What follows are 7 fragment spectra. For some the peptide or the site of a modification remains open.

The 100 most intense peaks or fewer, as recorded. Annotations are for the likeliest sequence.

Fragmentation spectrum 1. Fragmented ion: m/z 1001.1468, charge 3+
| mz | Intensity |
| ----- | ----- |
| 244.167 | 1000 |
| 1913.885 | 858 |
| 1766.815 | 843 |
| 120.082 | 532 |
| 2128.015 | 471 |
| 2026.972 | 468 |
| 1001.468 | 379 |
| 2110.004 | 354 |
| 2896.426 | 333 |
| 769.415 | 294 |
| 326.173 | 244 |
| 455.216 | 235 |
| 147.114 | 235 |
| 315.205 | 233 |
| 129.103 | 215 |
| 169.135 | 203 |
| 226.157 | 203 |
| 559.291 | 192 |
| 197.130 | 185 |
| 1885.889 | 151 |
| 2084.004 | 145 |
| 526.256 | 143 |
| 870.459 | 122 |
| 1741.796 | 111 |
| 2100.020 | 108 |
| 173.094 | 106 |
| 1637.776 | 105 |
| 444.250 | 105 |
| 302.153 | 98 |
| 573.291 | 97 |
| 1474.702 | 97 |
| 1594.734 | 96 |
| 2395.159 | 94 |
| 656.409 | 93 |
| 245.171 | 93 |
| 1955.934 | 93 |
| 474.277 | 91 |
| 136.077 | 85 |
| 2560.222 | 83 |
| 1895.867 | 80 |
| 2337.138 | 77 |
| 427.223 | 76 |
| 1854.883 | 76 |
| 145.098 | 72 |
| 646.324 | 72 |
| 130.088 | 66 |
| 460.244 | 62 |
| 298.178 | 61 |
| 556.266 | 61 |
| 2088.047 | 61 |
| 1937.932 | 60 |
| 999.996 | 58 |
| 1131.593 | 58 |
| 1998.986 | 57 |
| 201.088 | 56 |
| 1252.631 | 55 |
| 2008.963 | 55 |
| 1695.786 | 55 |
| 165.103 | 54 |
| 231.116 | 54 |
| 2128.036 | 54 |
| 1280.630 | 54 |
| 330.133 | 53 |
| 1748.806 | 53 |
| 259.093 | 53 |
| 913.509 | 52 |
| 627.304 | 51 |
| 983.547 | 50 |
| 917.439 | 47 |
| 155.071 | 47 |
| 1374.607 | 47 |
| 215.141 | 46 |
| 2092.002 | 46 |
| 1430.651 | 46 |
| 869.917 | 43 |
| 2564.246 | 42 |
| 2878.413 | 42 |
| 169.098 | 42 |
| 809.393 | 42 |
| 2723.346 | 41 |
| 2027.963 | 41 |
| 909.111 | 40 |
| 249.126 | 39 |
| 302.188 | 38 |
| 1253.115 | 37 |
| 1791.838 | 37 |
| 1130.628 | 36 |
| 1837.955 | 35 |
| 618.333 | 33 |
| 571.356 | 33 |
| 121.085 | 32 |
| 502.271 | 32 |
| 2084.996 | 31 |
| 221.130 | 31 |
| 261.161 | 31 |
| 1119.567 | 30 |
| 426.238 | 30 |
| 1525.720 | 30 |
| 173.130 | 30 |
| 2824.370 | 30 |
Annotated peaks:
m/z 120.08: Imm-F
m/z 121.09: Imm-F 13C
m/z 129.10: y1-H2O
m/z 130.09: y1-NH3
m/z 136.08: Imm-Y
m/z 145.10: a2
m/z 147.11: y1
m/z 173.09: b2
m/z 226.16: y2-H2O
m/z 244.17: y2
m/z 245.17: y2 13C
m/z 298.18: y3-NH3
m/z 302.15: b3-H2O
m/z 315.21: y3
m/z 326.17: internal-PVE
m/z 330.13: internal-EEA
m/z 426.24: y4-H2O
m/z 427.22: y4-NH3
m/z 444.25: y4
m/z 455.22: internal-PVEE
m/z 526.26: internal-PVEEA
m/z 556.27: y5-NH3
m/z 573.29: y5
m/z 769.42: y7
m/z 870.46: y8
m/z 983.55: y9
m/z 1130.63: y10
m/z 2088.05: y18
m/z 2395.16: y21
Sequences that fit:
1. ATFM(cam)VGSYGPRPEEYEFLTPVEEAPK (less likely, 25%)
2. ATFMVGSYGPRPE(cam)EYEFLTPVEEAPK (less likely, 5%)
3. ATFMVGSYGPRPEE(cam)YEFLTPVEEAPK (less likely, 5%)
4. ATFMVGSYGPRPEEYE(cam)FLTPVEEAPK (less likely, 5%)

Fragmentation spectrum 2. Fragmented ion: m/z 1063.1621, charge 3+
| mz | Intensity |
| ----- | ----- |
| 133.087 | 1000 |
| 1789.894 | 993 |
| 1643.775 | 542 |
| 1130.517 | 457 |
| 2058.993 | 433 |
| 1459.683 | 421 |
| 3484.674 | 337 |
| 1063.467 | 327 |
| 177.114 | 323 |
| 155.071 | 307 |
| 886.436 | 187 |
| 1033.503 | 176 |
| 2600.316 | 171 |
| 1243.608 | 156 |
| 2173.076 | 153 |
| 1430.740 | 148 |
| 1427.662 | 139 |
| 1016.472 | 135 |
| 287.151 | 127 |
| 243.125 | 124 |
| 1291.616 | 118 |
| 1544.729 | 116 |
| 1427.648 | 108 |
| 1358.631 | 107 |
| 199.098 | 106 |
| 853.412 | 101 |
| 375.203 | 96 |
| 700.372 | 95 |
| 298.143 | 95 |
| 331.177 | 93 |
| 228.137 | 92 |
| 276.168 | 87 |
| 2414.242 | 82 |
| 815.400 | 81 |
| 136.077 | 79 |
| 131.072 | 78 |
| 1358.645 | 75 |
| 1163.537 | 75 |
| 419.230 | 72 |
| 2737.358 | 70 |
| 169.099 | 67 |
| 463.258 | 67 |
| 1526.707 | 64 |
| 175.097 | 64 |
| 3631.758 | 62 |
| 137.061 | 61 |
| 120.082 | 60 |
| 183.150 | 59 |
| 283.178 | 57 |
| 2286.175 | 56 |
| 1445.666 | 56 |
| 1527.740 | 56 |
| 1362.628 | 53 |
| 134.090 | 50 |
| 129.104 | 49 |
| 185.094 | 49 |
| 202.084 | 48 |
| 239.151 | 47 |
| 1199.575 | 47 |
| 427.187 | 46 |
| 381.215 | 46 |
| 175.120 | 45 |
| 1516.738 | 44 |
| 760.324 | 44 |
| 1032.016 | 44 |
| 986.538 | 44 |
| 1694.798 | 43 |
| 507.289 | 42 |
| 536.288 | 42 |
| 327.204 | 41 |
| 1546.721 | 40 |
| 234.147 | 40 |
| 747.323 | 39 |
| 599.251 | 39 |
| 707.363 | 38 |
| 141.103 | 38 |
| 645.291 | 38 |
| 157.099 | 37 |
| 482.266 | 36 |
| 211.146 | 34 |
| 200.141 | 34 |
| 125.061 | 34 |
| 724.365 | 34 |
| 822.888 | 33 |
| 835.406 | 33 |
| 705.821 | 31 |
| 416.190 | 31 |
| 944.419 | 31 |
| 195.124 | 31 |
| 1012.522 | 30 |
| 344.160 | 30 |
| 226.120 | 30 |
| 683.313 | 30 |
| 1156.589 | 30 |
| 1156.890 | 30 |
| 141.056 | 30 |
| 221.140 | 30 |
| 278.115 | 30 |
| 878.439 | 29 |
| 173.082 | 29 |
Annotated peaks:
m/z 120.08: Imm-F
m/z 129.10: y1-H2O
m/z 136.08: Imm-Y
m/z 183.15: a2
m/z 211.15: b2
m/z 234.15: y2
m/z 298.14: internal-PAE
m/z 381.22: y3
m/z 427.19: internal-PAEE
m/z 482.27: y4
m/z 536.29: b5
m/z 645.29: internal-PAEEFA
m/z 700.37: y6
m/z 724.37: b7
m/z 815.40: y7
m/z 835.41: b8-H2O
m/z 853.41: b8
m/z 886.44: y8
m/z 1016.47: b9
m/z 1033.50: y9
m/z 1130.52: b10
m/z 1243.61: b11
m/z 1358.63: b12
m/z 1362.63: y12
m/z 1427.65: b13-H2O
m/z 1445.67: b13
m/z 1459.68: y13
m/z 1516.74: a14
m/z 1526.71: b14-H2O
m/z 1544.73: b14
m/z 1546.72: y14
m/z 1643.78: y15
Sequences that fit:
1. PLSTHSTEYNLDSVPSPAEEFADFATFSK (almost certain, 99%)

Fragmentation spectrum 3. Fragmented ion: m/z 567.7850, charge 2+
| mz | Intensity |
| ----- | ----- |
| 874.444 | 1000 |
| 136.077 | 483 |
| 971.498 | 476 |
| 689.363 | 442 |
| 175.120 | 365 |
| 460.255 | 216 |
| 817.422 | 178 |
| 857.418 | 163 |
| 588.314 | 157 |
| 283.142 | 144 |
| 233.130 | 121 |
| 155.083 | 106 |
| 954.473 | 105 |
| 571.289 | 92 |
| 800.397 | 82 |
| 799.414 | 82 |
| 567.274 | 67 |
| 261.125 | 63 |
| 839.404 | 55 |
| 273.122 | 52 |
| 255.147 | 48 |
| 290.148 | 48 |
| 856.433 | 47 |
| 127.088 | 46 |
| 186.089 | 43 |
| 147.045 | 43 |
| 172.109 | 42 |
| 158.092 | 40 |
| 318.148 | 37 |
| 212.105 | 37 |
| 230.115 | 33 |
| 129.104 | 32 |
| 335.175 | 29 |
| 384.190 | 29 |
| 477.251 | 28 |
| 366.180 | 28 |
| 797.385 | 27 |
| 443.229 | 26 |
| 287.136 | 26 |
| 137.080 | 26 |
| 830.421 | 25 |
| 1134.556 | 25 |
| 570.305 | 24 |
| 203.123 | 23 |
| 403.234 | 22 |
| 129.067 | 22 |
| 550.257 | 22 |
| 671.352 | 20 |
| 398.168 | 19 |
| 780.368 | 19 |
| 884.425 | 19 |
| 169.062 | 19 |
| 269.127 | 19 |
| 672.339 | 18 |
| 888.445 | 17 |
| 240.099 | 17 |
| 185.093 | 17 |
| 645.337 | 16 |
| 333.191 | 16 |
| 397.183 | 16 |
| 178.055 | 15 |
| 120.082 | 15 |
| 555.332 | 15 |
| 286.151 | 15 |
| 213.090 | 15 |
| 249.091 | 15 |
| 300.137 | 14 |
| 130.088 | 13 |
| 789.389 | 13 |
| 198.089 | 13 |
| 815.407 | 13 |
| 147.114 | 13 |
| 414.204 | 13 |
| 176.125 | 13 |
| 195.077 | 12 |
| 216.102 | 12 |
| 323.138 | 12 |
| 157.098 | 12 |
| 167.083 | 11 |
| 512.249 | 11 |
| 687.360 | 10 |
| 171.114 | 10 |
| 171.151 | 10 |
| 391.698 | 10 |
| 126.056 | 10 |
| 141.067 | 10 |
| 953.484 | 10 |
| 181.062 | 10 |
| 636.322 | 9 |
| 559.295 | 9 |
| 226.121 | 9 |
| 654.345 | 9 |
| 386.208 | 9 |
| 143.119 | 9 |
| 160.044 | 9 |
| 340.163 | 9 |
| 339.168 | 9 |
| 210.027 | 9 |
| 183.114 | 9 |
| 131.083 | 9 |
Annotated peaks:
m/z 127.09: internal-PG-CO
m/z 136.08: Imm-Y
m/z 137.08: Imm-Y 13C
m/z 143.12: internal-GL-CO
m/z 155.08: internal-PG
m/z 158.09: y1-NH3
m/z 171.11: internal-GL
m/z 175.12: y1
m/z 176.13: y1 13C
m/z 186.09: internal-GQ
m/z 212.11: internal-QT-H2O
m/z 230.12: internal-QT
m/z 233.13: a2
m/z 261.13: b2
m/z 269.13: internal-GQT-H2O
m/z 273.12: y2-NH3
m/z 283.14: internal-PGQ
m/z 286.15: y5-NH3^2
m/z 287.14: internal-GQT
m/z 290.15: y2
m/z 300.14: b3-H2O
m/z 318.15: b3
m/z 384.19: internal-PGQT
m/z 386.21: y3-NH3
m/z 403.23: y3
m/z 414.20: internal-QGLD
m/z 443.23: y4-NH3
m/z 460.26: y4
m/z 477.25: y9-H2O^2
m/z 512.25: internal-PGQTQ
m/z 570.31: y5-H2O
m/z 571.29: y5-NH3
m/z 588.31: y5
m/z 671.35: y6-H2O
m/z 672.34: y6-NH3
m/z 689.36: y6
m/z 799.41: y7-H2O
m/z 800.40: y7-NH3
m/z 817.42: y7
m/z 856.43: y8-H2O
m/z 857.42: y8-NH3
m/z 874.44: y8
m/z 953.48: y9-H2O
m/z 954.47: y9-NH3
m/z 971.50: y9
m/z 1134.56: prec
Sequences that fit:
1. YPGQTQGLDR (highly likely, 90%)

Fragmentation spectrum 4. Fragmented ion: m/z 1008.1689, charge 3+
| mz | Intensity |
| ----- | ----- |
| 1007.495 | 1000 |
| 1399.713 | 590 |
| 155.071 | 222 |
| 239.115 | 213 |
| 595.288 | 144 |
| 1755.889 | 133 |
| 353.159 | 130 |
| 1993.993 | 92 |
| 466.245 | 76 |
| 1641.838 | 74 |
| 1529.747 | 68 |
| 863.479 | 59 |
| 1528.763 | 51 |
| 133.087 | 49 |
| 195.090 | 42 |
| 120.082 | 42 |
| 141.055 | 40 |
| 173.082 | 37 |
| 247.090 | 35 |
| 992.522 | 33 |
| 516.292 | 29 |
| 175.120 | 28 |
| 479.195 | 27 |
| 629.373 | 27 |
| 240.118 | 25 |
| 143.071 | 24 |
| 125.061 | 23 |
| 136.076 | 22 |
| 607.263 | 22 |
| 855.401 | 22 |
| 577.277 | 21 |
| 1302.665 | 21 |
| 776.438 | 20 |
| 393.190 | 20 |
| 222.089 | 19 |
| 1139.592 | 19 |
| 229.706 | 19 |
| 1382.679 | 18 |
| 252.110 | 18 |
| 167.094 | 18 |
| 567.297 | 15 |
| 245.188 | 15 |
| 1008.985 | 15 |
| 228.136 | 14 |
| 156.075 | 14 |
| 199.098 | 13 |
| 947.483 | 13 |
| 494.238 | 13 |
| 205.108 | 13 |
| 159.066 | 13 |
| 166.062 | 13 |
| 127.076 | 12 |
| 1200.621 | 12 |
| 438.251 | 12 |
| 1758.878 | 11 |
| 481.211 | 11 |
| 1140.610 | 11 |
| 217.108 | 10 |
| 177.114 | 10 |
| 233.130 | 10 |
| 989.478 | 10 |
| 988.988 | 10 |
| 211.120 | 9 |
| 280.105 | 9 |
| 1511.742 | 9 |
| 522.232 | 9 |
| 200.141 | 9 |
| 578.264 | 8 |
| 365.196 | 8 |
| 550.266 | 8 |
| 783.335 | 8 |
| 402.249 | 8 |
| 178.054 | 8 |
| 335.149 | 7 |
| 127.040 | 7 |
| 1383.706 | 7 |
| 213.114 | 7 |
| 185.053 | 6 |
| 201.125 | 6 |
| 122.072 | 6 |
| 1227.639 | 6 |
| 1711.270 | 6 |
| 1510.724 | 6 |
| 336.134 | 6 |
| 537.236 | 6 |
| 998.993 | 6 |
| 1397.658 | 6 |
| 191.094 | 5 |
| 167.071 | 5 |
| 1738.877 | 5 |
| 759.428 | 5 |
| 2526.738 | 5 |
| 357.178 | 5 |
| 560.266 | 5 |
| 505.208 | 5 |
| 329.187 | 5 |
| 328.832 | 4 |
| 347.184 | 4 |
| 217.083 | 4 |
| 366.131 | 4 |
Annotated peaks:
m/z 120.08: Imm-F
m/z 136.08: Imm-Y
m/z 175.12: y1
m/z 200.14: internal-QV-CO
m/z 211.12: internal-TH-CO
m/z 217.08: internal-DT
m/z 228.14: internal-QV
m/z 239.12: internal-TH
m/z 240.12: internal-TH 13C
m/z 252.11: internal-HN
m/z 335.15: internal-THN-H2O
m/z 353.16: internal-THN
m/z 357.18: internal-NLE
m/z 365.20: internal-HNL
m/z 402.25: y3
m/z 466.25: internal-THNL
m/z 494.24: internal-HNLE
m/z 516.29: y4
m/z 537.24: internal-EPYF
m/z 629.37: y5
m/z 759.43: y6-NH3
m/z 776.44: y6
m/z 863.48: y7
m/z 988.99: y16-NH3^2
m/z 992.52: y8
m/z 1139.59: y9
m/z 1302.67: y10
m/z 1382.68: y11-NH3
m/z 1399.71: y11
m/z 1511.74: y12-NH3
m/z 1528.76: y12
m/z 1641.84: y13
m/z 1755.89: y14
m/z 1993.99: y16
Sequences that fit:
1. LQQVDTSTRTHNLEPYFESFINNLR (almost certain, 99%)

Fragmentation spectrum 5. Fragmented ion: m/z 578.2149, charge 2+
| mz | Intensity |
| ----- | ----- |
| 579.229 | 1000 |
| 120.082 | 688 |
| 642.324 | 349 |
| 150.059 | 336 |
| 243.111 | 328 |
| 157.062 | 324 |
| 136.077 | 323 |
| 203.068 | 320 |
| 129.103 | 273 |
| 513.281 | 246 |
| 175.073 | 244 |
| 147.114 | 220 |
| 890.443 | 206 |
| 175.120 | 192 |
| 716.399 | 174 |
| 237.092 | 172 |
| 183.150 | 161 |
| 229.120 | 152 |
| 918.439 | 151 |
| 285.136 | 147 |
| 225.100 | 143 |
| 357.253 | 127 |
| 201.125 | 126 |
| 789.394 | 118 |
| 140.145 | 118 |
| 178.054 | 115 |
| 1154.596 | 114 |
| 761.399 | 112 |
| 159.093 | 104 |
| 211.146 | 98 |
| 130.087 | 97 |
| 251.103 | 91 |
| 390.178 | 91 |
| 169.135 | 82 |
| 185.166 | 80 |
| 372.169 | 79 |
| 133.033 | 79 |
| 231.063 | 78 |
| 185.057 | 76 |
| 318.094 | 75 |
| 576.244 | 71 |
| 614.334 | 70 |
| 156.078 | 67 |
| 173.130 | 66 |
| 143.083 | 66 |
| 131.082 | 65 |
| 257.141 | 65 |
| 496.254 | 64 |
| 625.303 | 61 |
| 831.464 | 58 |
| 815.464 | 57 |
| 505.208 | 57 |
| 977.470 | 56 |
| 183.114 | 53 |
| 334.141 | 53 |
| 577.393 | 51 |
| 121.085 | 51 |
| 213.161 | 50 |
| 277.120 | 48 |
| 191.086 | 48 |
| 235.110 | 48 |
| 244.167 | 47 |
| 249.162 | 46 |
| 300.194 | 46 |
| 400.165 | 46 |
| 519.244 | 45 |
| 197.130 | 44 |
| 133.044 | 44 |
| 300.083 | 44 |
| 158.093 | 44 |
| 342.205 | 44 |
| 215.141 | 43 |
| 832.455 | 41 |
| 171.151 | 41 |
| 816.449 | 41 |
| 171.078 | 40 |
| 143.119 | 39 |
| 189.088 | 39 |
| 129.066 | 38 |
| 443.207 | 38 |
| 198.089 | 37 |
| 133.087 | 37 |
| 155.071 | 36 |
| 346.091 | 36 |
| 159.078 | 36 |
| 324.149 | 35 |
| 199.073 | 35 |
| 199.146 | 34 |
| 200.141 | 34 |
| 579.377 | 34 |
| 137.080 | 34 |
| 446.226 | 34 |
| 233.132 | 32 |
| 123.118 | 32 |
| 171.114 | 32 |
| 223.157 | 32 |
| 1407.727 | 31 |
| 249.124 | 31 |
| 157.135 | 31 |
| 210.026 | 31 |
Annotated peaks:
m/z 120.08: Imm-F
m/z 121.09: Imm-F 13C
m/z 175.07: a2
m/z 185.06: b2-H2O
m/z 203.07: b2
m/z 225.10: y2-H2O
m/z 243.11: y2
m/z 300.08: b3-H2O
m/z 318.09: b3
m/z 334.14: internal-DFA
m/z 346.09: internal-DDD
m/z 372.17: y3-H2O
m/z 390.18: y3
m/z 400.17: internal-DFH
m/z 505.21: y4
m/z 576.24: y5
Sequences that fit:
1. SDDDFADFHS (almost certain, 99%)

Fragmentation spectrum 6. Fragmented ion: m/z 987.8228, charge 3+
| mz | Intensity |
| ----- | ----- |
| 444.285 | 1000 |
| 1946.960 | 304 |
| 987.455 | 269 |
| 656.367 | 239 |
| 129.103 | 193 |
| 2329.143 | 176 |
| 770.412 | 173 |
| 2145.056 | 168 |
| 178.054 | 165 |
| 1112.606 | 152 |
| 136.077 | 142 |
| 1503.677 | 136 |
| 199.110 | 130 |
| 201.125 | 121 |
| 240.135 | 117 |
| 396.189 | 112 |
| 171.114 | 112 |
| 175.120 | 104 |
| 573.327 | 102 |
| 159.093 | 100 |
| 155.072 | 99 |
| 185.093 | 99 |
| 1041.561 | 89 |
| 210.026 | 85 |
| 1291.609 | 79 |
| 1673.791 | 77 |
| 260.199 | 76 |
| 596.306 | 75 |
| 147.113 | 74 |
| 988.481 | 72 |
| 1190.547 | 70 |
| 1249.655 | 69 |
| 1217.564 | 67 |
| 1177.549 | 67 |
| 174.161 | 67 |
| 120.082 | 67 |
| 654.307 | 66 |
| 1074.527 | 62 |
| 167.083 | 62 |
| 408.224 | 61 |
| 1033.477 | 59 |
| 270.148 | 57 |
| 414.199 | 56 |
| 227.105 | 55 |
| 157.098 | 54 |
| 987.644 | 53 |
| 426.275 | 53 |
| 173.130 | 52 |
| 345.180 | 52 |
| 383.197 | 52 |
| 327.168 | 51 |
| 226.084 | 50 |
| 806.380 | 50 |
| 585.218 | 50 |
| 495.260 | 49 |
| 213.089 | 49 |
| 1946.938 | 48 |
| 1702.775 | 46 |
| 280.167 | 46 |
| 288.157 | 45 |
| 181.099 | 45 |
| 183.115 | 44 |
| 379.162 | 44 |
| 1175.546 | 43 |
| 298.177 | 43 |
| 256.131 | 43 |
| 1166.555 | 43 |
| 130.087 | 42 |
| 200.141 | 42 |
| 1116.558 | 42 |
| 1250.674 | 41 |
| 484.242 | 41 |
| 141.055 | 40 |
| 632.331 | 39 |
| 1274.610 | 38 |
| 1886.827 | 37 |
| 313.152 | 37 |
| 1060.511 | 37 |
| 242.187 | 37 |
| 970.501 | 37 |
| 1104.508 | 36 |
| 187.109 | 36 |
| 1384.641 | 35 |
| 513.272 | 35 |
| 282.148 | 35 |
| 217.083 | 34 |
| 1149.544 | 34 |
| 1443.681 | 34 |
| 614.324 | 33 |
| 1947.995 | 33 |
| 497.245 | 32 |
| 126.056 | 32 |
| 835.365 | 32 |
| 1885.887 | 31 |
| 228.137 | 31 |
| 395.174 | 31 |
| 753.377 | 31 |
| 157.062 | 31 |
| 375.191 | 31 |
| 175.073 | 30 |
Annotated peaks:
m/z 129.10: y1-H2O
m/z 130.09: y1-NH3
m/z 147.11: y1
m/z 240.14: b3-H2O
m/z 242.19: y2-H2O
m/z 260.20: y2
m/z 270.15: internal-SLS-H2O
m/z 280.17: internal-VTP-H2O
m/z 282.15: internal-PSP
m/z 288.16: internal-SLS
m/z 298.18: internal-VTP
m/z 327.17: b4-H2O
m/z 345.18: b4
m/z 375.19: internal-SLSS
m/z 383.20: internal-TPSP
m/z 414.20: b5-H2O
m/z 426.28: y4-H2O
m/z 444.29: y4
m/z 513.27: b6-H2O
m/z 585.22: internal-PENED
m/z 614.32: b7-H2O
m/z 632.33: b7
m/z 656.37: y6
m/z 753.38: y7-NH3
m/z 770.41: y7
m/z 1041.56: y10
m/z 1112.61: y11
m/z 1116.56: y21^2
m/z 1249.66: y12
m/z 1946.94: y18
m/z 2145.06: y20
m/z 2329.14: y22
Sequences that fit:
1. GSLSSVTPSPTPENEDLHAATVNPDPSLK via the M+1 peak (almost certain, 99%)

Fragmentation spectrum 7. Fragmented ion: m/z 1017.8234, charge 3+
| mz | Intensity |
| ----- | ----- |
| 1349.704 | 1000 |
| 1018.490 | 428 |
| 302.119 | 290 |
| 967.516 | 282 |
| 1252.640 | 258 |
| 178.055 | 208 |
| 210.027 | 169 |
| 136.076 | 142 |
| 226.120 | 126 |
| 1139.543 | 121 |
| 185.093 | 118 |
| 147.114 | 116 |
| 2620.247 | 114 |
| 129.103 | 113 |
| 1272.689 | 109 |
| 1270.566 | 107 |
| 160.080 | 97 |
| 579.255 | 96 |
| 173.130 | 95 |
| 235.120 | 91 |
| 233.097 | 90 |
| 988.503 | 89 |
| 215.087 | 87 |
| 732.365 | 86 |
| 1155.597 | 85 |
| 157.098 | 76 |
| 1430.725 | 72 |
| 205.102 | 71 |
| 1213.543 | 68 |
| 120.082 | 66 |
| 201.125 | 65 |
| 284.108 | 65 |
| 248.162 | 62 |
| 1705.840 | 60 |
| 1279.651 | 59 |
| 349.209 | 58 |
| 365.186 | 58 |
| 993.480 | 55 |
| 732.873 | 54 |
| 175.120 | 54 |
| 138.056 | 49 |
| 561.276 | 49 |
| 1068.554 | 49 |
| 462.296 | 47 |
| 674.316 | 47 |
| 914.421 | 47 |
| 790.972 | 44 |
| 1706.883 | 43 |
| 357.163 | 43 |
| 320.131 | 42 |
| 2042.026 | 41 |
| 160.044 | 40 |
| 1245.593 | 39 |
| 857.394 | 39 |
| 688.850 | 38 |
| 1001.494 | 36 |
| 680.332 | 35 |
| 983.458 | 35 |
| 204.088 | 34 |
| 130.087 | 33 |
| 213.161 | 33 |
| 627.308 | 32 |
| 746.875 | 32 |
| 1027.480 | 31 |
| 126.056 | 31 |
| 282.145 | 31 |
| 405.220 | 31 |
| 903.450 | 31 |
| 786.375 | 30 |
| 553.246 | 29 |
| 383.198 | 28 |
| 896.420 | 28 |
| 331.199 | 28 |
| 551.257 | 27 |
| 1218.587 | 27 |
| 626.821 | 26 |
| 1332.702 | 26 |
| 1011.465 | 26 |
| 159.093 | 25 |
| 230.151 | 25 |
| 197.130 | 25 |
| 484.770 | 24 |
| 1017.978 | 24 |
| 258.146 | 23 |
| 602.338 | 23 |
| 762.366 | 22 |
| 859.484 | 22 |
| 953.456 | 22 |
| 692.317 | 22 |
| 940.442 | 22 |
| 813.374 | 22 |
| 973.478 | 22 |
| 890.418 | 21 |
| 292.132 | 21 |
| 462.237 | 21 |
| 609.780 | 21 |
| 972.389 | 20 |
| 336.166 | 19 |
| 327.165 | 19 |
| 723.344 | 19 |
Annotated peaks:
m/z 120.08: Imm-F
m/z 129.10: y1-H2O
m/z 130.09: y1-NH3
m/z 147.11: y1
m/z 157.10: internal-PS-CO
m/z 173.13: internal-SI-CO
m/z 185.09: internal-PS
m/z 201.13: internal-SI
m/z 205.10: a2
m/z 215.09: b2-H2O
m/z 226.12: internal-PQ
m/z 230.15: y2-H2O
m/z 233.10: b2
m/z 235.12: internal-HP
m/z 248.16: y2
m/z 258.15: internal-SIG
m/z 282.15: internal-PPS
m/z 292.13: a3
m/z 302.12: b3-H2O
m/z 320.13: b3
m/z 331.20: y3-H2O
m/z 336.17: internal-PHT
m/z 349.21: y3
m/z 357.16: internal-PQM
m/z 383.20: internal-PPST
m/z 462.30: y4
m/z 626.82: y12^2
m/z 732.37: y14-NH3^2
m/z 732.87: y14-NH3^2 13C
m/z 786.38: b15^2
m/z 940.44: b18-NH3^2
m/z 967.52: y9
m/z 983.46: b19-H2O^2
m/z 1011.47: b10
m/z 1068.55: y10
m/z 1155.60: y11
m/z 1213.54: b24-NH3^2
m/z 1245.59: b12
m/z 1252.64: y12
m/z 1349.70: y13
m/z 1705.84: y16
Sequences that fit:
1. MTSIGPAESHPHTPQMPPSTPSSSFLTTK (almost certain, 99%)

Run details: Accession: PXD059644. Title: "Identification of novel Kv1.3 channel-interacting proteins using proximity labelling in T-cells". Sample source (organism): Homo sapiens. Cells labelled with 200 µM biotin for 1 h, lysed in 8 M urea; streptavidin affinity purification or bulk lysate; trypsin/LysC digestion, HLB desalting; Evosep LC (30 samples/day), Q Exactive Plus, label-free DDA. The protease used was trypsin. Fragments with a clear isotope pattern were recalculated as singly charged ions.